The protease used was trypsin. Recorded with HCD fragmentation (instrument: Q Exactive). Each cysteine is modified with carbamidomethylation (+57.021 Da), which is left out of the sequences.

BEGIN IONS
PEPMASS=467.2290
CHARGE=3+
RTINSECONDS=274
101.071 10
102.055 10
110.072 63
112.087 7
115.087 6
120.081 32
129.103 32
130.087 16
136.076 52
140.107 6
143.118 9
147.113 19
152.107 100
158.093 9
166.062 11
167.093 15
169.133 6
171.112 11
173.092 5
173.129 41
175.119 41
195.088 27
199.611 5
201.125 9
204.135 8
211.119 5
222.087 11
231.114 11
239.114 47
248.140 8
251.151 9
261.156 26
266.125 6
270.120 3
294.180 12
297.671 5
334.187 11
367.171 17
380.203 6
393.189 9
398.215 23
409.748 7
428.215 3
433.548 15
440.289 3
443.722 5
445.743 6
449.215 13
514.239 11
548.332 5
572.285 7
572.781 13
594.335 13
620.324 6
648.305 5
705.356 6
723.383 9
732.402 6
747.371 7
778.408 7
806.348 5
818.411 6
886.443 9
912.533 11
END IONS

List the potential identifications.
THQFYEK(+68.03)HGGK (confidence 0.99)

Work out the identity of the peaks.
101.071 imm. Q
102.055 imm. E
110.072 imm. H
120.081 imm. F
129.103 y1-H2O
130.087 y1-NH3
136.076 imm. Y
147.113 y1
167.093 int(HG-CO)
195.088 int(HG)
199.611 y4++
204.135 y2
211.119 a2
239.114 b2
261.156 y3
266.125 int(HQ)
297.671 y5++
334.187 int(K(+68.03)H)
367.171 b3
380.203 y4-H2O
398.215 y4
433.548 y10+++
443.722 y7++
514.239 b4
572.285 y9-H2O++
572.781 y9-NH3++
594.335 y5
723.383 y6
806.348 b6
886.443 y7